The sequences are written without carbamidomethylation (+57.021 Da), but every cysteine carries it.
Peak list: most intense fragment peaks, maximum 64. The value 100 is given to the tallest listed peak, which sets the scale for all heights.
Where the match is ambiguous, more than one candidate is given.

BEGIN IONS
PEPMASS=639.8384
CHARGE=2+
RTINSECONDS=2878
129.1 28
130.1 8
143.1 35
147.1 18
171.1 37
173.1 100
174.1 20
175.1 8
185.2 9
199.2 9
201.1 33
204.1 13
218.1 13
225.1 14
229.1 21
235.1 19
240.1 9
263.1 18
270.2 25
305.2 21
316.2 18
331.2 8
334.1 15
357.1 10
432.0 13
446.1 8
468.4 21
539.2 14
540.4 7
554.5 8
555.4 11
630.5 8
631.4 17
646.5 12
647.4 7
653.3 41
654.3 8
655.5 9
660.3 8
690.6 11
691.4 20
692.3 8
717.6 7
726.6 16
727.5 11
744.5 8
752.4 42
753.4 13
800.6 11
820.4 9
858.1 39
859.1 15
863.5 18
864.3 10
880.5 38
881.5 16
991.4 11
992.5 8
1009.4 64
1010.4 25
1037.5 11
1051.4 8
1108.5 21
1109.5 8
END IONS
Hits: not identified
Precursor neutral mass: 1277.662 Da

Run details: The proteins had been digested by trypsin. The spectra come from Orbitrap Fusion, and fragmentation was by HCD. The fragment scans are low resolution (about ±0.5 m/z).